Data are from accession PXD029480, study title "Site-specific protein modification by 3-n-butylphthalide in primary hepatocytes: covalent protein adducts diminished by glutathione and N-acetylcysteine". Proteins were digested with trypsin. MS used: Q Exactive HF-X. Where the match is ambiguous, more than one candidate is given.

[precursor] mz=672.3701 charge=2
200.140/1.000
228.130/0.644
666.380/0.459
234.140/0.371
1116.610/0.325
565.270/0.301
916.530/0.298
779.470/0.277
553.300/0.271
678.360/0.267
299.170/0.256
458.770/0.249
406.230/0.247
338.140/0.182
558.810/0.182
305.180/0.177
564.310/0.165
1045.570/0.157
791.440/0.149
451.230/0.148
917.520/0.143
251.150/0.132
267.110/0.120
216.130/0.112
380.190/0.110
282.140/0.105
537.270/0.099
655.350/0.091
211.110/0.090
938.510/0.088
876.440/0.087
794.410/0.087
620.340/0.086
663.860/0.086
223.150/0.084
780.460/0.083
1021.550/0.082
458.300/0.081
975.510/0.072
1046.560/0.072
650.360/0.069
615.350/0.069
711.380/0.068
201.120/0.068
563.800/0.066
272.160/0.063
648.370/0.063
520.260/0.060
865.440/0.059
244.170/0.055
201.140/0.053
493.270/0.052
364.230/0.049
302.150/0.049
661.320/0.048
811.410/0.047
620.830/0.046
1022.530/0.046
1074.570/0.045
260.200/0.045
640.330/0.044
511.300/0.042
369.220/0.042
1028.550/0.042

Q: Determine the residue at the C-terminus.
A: Lysine (K).

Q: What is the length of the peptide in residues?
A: The peptide is 12 residues long.

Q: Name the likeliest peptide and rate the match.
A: NLAEHILFTASK
Match confidence: 99%

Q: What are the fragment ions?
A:
305.180,y3
406.230,y4
553.300,y5
666.380,y6
779.470,y7
916.530,y8
458.770,y8(2+)
1045.570,y9
1116.610,y10
558.810,y10(2+)
615.350,y11(2+)
228.130,b2
299.170,b3
565.270,b5
678.360,b6
791.440,b7
938.510,b8
216.130,y2-H2O
648.370,y6-H2O
1028.550,y9-NH3
211.110,b2-NH3
282.140,b3-NH3
661.320,b6-NH3
1021.550,b9-H2O
1022.530,b9-NH3
200.140,a2
650.360,a6
663.860,precursor-NH3(2+)
251.150,internal HI
267.110,internal EH
451.230,internal LAEH
511.300,internal HILF

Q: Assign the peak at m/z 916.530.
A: m/z 916.530, ion y8, the last 8 residues (HILFTASK), charge 1+.

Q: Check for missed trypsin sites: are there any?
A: None present.